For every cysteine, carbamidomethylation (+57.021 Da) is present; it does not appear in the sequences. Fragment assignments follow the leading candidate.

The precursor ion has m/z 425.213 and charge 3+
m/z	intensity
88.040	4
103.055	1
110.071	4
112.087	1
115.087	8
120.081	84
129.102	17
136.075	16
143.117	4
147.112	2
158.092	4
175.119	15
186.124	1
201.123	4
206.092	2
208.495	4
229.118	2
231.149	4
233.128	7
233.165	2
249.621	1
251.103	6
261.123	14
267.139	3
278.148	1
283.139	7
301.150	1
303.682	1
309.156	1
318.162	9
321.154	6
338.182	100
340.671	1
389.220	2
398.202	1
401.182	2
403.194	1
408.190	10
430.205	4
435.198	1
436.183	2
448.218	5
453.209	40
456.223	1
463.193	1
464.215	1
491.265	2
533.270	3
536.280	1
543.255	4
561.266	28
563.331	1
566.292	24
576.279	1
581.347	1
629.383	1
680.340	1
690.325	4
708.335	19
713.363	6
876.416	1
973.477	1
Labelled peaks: 175.119 [y1], 338.182 [y2], 453.209 [y3], 566.292 [y4], 713.363 [y5], 876.416 [y6], 973.477 [y7], 301.150 [b3], 398.202 [b4], 561.266 [b5], 708.335 [b6], 158.092 [y1-NH3], 321.154 [y2-NH3], 435.198 [y3-H2O], 436.183 [y3-NH3], 430.205 [y6-NH3++], 283.139 [b3-H2O], 543.255 [b5-H2O], 690.325 [b6-H2O], 88.040 [a1], 533.270 [a5], 680.340 [a6], 186.124 [internal GK], 201.123 [internal ID-CO], 229.118 [internal ID], 233.128 [internal PY-CO], 261.123 [internal PY], 389.220 [internal KPY], 408.190 [internal PYF], 112.087 [immonium R-NH3], 120.081 [immonium F], 136.075 [immonium Y]
Sequence: DGKPYFIDYR
Estimated probability: 0.50
Alternative assignments: DGKPYFLDYR (confidence 0.50)
The sequence fits with Ile and with Leu.
Precursor neutral mass: 1272.617 Da

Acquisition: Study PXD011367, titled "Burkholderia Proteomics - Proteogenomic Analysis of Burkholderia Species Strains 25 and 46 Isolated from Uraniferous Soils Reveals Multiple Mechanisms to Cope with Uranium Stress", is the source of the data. The sample was obtained from Burkholderia sp. H5.7(2011). Sample details: strain: SRS-46; genome: SAMN08567954; material: cells; treatment: uranyl nitrate; dose: 1000 µM uranium; time: 1 day; medium: 4 M medium with 0.04% yeast extract. Proteins were proteolysed with trypsin. What were the spectra measured on? Q Exactive.